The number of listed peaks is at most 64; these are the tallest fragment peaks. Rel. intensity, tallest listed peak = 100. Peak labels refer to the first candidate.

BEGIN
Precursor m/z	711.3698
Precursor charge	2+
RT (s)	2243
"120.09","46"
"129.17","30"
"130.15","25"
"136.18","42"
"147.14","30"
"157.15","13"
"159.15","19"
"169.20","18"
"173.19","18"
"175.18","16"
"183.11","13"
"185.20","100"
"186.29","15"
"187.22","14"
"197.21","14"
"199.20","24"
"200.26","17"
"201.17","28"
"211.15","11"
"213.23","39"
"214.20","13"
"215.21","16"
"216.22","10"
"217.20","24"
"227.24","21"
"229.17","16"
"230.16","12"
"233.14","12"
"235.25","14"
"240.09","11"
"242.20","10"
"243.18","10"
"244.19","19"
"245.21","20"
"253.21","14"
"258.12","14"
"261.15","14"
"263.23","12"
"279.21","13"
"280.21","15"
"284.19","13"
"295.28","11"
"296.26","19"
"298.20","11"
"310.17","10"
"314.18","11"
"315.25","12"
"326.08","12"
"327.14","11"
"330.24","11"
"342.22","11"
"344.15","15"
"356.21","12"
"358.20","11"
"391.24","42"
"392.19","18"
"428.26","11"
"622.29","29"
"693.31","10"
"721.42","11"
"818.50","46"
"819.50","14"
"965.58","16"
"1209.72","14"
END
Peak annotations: imm F (120.09) | y1-H2O (129.17) | y1 (147.14) | a2 (185.20) | b2 (213.23) | a3 (314.18) | b3 (342.22) | y3 (391.24) | y6 (622.29) | y7 (721.42) | y8 (818.50) | y8 isotope (819.50) | y9 (965.58) | y11 (1209.72)
Likeliest peptide: LVEDFPVSGSPFK, firm
Chemical formula: C67H100N14O20; Theoretical neutral mass: 1420.7238 Da; Precursor error: +0.9 ppm; Intensity explained: 36%; Bonds covered: 8 of 12; Protein: Titin (LOC724192, A0A7M7FXL2); Position in protein: 815-827; Neutral mass: 1420.725 Da; Specificity: one end was not made by the enzyme

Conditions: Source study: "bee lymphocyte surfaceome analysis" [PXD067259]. The biological material was derived from Apis mellifera. Conditions of this sample: material: hemocytes; extract: cell-surface tryptic shaving peptides. Enzyme: trypsin. How were the spectra acquired? On Orbitrap Exploris 240, using HCD. Low-resolution MS/MS; allow 0.5 m/z on fragment masses.